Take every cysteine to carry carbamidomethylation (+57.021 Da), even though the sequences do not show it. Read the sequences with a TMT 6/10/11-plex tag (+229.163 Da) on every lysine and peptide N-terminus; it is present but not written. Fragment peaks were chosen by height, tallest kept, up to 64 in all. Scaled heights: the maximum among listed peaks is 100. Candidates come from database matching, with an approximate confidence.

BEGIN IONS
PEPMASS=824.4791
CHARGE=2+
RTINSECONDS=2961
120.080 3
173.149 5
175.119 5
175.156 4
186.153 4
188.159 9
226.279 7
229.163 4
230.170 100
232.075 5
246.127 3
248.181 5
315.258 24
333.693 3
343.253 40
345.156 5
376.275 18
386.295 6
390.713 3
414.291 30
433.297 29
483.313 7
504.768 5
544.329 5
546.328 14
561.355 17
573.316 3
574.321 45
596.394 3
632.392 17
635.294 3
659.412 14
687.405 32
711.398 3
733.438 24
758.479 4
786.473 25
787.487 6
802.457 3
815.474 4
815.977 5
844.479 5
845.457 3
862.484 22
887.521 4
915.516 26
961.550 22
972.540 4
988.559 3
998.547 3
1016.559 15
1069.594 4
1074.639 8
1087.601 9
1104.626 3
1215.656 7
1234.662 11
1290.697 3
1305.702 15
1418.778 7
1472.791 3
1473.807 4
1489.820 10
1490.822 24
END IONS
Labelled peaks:
230.170,cleaved tag
232.075,internal-AC
315.258,a(1)
343.253,b(1)
345.156,internal-ACI
376.275,y(1)
386.295,a(2)
414.291,b(2)
433.297,y(2)
544.329,y(3)-NH3
546.328,a(3)
561.355,y(3)
574.321,b(3)
632.392,y(4)
659.412,a(4)
687.405,b(4)
733.438,y(5)
758.479,a(5)
786.473,b(5)
815.474,precursor-H2O(2+)
815.977,precursor-H2O(2+) 13C
844.479,y(6)-H2O
845.457,y(6)-NH3
862.484,y(6)
887.521,a(6)
915.516,b(6)
961.550,y(7)
998.547,b(7)-H2O
1016.559,b(7)
1069.594,b(8)-H2O
1074.639,y(8)
1087.601,b(8)
1215.656,b(9)
1234.662,y(9)
1305.702,y(10)
Peptide candidates:
* LACIVETAQGK	99%
PTMs: only the fixed ones | Elemental formula: C66[13C]8H128N16[15N]2O21S | Mass error: +0.3 ppm | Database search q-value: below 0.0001 | Protein match: ATP-dependent RNA helicase DHX29 (DHX29, Q7Z478) | Residues: 1243-1253 | Species: Homo sapiens

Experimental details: The sample is from Homo sapiens. The sample: strain: SaOS-2; material: osteosarcoma cells; tmt mix: MST4 overexpression and empty vector control, three replicates each. Digestion protease: trypsin. These are HCD spectra acquired on Orbitrap Fusion.